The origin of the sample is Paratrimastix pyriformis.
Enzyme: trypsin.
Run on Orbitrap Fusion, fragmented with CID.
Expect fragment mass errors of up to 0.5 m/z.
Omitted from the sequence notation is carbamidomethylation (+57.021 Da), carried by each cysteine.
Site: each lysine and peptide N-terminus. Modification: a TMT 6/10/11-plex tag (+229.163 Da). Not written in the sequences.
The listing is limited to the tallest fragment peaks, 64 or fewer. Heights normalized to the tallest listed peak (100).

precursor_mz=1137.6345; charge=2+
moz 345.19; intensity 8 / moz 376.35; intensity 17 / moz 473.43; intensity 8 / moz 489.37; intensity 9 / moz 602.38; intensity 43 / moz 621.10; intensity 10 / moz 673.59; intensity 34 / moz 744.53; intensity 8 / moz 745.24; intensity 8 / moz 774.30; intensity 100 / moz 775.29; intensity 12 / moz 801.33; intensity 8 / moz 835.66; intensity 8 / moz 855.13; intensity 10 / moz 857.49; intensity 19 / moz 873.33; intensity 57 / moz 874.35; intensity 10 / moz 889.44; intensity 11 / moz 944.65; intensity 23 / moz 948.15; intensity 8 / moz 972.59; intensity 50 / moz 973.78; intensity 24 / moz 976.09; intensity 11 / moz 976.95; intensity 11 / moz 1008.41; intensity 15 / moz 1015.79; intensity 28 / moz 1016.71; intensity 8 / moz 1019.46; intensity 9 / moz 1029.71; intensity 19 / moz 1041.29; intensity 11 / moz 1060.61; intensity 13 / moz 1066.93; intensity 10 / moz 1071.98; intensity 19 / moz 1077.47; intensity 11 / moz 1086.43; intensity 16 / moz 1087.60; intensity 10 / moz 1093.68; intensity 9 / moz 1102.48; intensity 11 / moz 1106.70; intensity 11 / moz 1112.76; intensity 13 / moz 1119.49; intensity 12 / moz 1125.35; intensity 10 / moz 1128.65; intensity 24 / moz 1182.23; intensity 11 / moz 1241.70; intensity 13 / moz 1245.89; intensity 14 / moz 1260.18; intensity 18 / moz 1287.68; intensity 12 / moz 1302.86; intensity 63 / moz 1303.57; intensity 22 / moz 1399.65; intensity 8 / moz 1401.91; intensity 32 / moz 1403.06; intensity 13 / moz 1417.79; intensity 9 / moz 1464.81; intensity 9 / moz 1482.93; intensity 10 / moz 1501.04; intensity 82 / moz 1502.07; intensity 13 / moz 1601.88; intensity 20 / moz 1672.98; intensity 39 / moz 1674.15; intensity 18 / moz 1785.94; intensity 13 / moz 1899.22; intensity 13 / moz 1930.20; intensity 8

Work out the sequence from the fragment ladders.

The precursor, m/z 1137.6345 with charge state 2+, has neutral mass 2273.254 Da.

The y-ion series, read from the C-terminus, with a start of 19.018 (water plus a proton):
y1 376.35: +357.33 = K(+229.16)
y2 489.37: +113.02 = L/I
y4 673.59: +184.22 = tentatively A + L/I, or P + S, order unknown
y5 744.53: +70.94 = A
y7 944.65: +200.12 = tentatively A + E, or L/I + S, or T + V, order unknown
y8 1015.79: +71.14 = A
y10 1245.89: +230.10 = tentatively D + D, or E + T, or M + V, order unknown
y11 1302.86: +56.97 = G
y12 1401.91: +99.05 = V
y13 1501.04: +99.13 = V
y15 1672.98: +171.94 = tentatively A + T, or D + G, order unknown
y17 1930.20: +257.22 = tentatively A + W, or C(+57.02) + P, or E + Q, or R + T, order unknown
The whole peptide (MH+) lies 344.06 above the last y ion, matching D with the terminal +229.16

b series from the N-terminal end, starting value H+ (1.007):
b1 345.19: +344.18 = D with the terminal +229.16
b2 473.43: +128.24 = Q
b3 602.38: +128.95 = E
b5 774.30: +171.92 = tentatively A + T, or D + G, order unknown
b6 873.33: +99.03 = V
b7 972.59: +99.26 = V
b8 1029.71: +57.12 = G
b? 1417.79: +388.08 = a gap (residues unknown)
b? 1601.88: +184.09 = tentatively A + L/I, or P + S, order unknown
b? 1785.94: +184.06 = tentatively A + L/I, or P + S, order unknown
What remains between the final b ion and the whole peptide (MH+, less water)? 470.31 = tentatively K(+229.16) + L/I, order unknown

Given the precursor mass, the b ion at 1417.79 and the y ion at 944.65 break bonds that are 87.17 apart: S
Given the precursor mass, the b ion at 1417.79 and the y ion at 744.53 break bonds that are 112.95 apart: L/I

Together the steps give DQE[171.92]VVG[230.10]ASLA[184.06]LK, with each open stretch written as its mass. L = Leu or Ile.

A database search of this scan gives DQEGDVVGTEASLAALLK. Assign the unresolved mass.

- GD: calculated 172.048, observed 171.92
- TE: calculated 230.090, observed 230.10
- AL: calculated 184.121, observed 184.06
Its calculated mass is 2273.252 Da, and the precursor gives 2273.254.

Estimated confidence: confident
Assignments: 376.35: y1; 489.37: y2; 673.59: y4; 744.53: y5; 944.65: y7; 1015.79: y8; 1245.89: y10; 1302.86: y11; 1401.91: y12; 1501.04: y13; 1672.98: y15; 1930.20: y17; 345.19: b1; 473.43: b2; 602.38: b3; 774.30: b5; 873.33: b6; 972.59: b7; 1029.71: b8; 1417.79: b12; 1601.88: b14; 1785.94: b16; 1482.93: y13-H2O; 1241.70: b10-H2O; 1399.65: b12-H2O; 1128.65: parent-H2O^2+; 775.29: b5 iso1; 874.35: b6 iso1; 973.78: b7 iso1; 1016.71: y8 iso1; 1403.06: y12 iso1; 1502.07: y13 iso1; 1674.15: y15 iso1